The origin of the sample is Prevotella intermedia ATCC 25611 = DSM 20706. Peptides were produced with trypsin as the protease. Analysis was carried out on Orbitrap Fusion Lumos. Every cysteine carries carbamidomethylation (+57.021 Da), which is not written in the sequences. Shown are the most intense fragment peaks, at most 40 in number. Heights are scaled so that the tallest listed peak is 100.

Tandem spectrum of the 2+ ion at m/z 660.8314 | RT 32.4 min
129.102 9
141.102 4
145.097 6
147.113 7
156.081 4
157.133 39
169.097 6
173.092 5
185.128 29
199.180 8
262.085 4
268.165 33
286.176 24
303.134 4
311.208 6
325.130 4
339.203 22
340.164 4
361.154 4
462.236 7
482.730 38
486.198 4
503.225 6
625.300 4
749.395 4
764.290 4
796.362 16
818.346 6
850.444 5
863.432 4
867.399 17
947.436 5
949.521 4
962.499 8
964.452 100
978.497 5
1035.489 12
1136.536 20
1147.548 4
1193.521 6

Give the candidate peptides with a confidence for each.
AITAPAGNYWEK (confidence 0.99)

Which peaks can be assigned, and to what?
{"y1-H2O": 129.102, "int. AP-CO": 141.102, "int. TA-CO": 145.097, "y1": 147.113, "a2": 157.133, "int. AP": 169.097, "int. TA": 173.092, "b2": 185.128, "b3-H2O": 268.165, "b3": 286.176, "b4-H2O": 339.203, "int. PAGN": 340.164, "y3": 462.236, "y8^2": 482.730, "int. PAGNY": 503.225, "y4": 625.300, "y6": 796.362, "y7": 867.399, "y8": 964.452, "y9": 1035.489, "y10": 1136.536}

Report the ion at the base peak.
m/z 964.452 is labelled y8, which refers to the last 8 residues (PAGNYWEK), charge 1+.

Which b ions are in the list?
b2 and b3.

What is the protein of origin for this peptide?
50S ribosomal protein L7/L12 (CTM62_08295, A0A2D3L826), residues 207 to 218 (other genes whose proteins hold it: 13).

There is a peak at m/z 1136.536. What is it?
Peak m/z 1136.536 -> y10: the last 10 residues (TAPAGNYWEK), charge 1+.